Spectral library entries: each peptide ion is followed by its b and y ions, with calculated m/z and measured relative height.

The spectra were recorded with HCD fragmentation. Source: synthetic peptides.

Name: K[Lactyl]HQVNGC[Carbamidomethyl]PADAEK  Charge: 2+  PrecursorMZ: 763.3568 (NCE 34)
147.113|1000 [y1]
276.155|316 [y2]
338.182|205 [b2]
347.193|745 [y3]
462.219|422 [y4]
533.257|705 [y5]
565.309|270 [b4]

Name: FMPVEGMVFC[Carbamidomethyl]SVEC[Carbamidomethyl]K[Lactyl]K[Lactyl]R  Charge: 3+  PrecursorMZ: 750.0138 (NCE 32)
175.119|1000 [y1]
279.116|245 [b2]
375.235|307 [y2]
376.169|40 [b3]
575.351|379 [y3]
792.342|61 [b7]
891.410|406 [b8]
1038.479|87 [b9]

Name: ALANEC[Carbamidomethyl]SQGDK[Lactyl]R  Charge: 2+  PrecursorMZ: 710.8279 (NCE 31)
175.119|1000 [y1]
185.128|898 [b2]
256.166|399 [b3]
370.208|48 [b4]
375.235|564 [y2]
461.706|14 [y7²⁺]
490.262|86 [y3]
499.251|226 [b5]
526.227|50 [y8²⁺]
547.283|480 [y4]
675.342|465 [y5]
746.314|208 [b7]
762.374|569 [y6]
874.372|15 [b8]
931.394|29 [b9]

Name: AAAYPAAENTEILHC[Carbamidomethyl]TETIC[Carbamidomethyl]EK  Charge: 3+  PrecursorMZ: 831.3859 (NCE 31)
143.081|455 [b2]
147.113|159 [y1]
214.119|1000 [b3]
276.155|91 [y2]
377.182|34 [b4]
436.186|354 [y3]
474.235|12 [b5]
545.272|14 [b6]
549.270|27 [y4]
650.318|83 [y5]
702.336|21 [y11²⁺]
766.858|7 [y12²⁺]
779.360|52 [y6]
817.382|27 [y13²⁺]
857.399|10 [b16²⁺]
859.394|15 [b9]
874.403|118 [y14²⁺]
880.408|50 [y7]
921.920|62 [b17²⁺]
938.924|30 [y15²⁺]
960.442|19 [b10]
972.444|6 [b18²⁺]
974.443|124 [y16²⁺]
1009.962|82 [y17²⁺]
1040.439|182 [y8]
1058.488|673 [y18²⁺]
1089.485|6 [b11]
1140.020|23 [y19²⁺]
1173.522|11 [b21²⁺]
1175.538|23 [y20²⁺]
1177.498|174 [y9]
1290.582|83 [y10]
1403.666|48 [y11]
1532.708|77 [y12]
1633.756|31 [y13]
1747.799|11 [y14]

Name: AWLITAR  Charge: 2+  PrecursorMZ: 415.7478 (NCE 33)
175.119|206 [y1]
246.156|37 [y2]
258.124|426 [b2]
347.204|183 [y3]
371.208|10 [b3]
460.288|507 [y4]
573.372|1000 [y5]
759.451|22 [y6]

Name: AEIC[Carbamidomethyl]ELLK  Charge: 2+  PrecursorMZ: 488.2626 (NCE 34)
147.113|502 [y1]
201.087|768 [b2]
260.197|340 [y2]
373.281|244 [y3]
502.324|238 [y4]
662.354|1000 [y5]
716.328|116 [b6]
775.438|889 [y6]
904.481|92 [y7]

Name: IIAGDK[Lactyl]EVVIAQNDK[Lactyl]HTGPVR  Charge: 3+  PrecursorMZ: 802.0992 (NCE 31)
175.119|280 [y1]
227.175|1000 [b2]
298.213|128 [b3]
371.240|83 [y3]
428.262|339 [y4]
433.746|37 [y7²⁺]
470.261|21 [b5]
499.282|44 [b9²⁺]
529.309|349 [y5]
548.281|127 [y9²⁺]
612.310|27 [y10²⁺]
647.829|197 [y11²⁺]
666.368|186 [y6]
704.371|282 [y12²⁺]
753.905|511 [y13²⁺]
799.420|40 [b7]
803.439|299 [y14²⁺]
866.484|210 [y7]
867.960|228 [y15²⁺]
898.488|60 [b8]
968.018|32 [y16²⁺]
981.511|129 [y8]
989.018|18 [b17²⁺]
997.556|42 [b9]
1017.529|24 [b18²⁺]
1025.532|25 [y17²⁺]
1054.043|239 [y18²⁺]
1089.561|791 [y19²⁺]
1095.554|233 [y9]
1146.103|64 [y20²⁺]
1223.613|241 [y10]
1294.650|615 [y11]
1407.734|195 [y12]
1506.802|305 [y13]
1605.871|46 [y14]
1734.913|5 [y15]

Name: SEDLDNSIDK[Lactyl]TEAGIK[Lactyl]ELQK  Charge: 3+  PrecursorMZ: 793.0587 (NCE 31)
147.113|753 [y1]
217.082|474 [b2]
259.153|13 [y4²⁺]
275.171|181 [y2]
332.109|533 [b3]
359.211|277 [y5²⁺]
388.255|209 [y3]
415.753|93 [y6²⁺]
517.298|299 [y4]
560.220|145 [b5]
595.265|114 [b10²⁺]
645.788|30 [b11²⁺]
694.885|31 [y11²⁺]
710.310|29 [b12²⁺]
717.414|764 [y5]
761.295|91 [b7]
774.339|118 [b14²⁺]
830.498|167 [y6]
830.881|34 [b15²⁺]
874.379|54 [b8]
887.520|1000 [y7]
930.939|48 [b16²⁺]
958.557|469 [y8]
989.406|109 [b9]
1023.534|201 [y17²⁺]
1081.047|39 [y18²⁺]
1087.599|154 [y9]
1188.647|323 [y10]
1290.570|27 [b11]